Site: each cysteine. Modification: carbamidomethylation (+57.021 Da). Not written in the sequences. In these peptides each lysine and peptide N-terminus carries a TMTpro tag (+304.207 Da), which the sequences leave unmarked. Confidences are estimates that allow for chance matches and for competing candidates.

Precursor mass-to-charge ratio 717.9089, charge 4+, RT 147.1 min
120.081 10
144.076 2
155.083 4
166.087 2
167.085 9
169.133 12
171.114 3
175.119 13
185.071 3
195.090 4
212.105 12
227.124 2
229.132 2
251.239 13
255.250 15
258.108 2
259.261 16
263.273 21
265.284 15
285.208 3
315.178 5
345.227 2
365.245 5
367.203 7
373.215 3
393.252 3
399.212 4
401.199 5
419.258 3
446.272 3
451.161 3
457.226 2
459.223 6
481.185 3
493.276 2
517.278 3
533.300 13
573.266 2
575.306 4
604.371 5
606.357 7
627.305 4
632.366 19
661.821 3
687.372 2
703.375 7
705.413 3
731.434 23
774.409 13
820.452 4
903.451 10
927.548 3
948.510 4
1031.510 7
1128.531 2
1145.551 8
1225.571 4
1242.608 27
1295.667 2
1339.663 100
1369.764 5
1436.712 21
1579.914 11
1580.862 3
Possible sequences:
- MGLVDQLVEPLGPGVKPPEER | good
Modifications: only the fixed ones
Monoisotopic mass: 2867.6076 Da
Explained intensity: 9%
Bond coverage: 8 of 20
Protein: Trifunctional enzyme subunit alpha, mitochondrial (Hadha, G3GXQ3)
Residues: 215-235
Species: Cricetulus griseus
Order taken from the database: M1-G2, V4-D5, L7-E9, P10-L11, G12-K16, P17-E20
Peak assignments: 175.119 is y1 | 493.276 is b2 | 606.357 is b3 | 627.305 is y5 | 820.452 is b5 | 948.510 is b6 | 1369.764 is y10 | 1579.914 is y12

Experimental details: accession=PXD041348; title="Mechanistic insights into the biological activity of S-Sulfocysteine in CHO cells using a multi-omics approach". The specimen is from Cricetulus griseus. The sample: run type: fraction series; strain: CHO-K1 GS; material: cells; extract: tryptic peptides, high pH reversed-phase fraction; fraction: fraction 3. The digesting enzyme was trypsin. For these measurements the instrument was timsTOF Pro.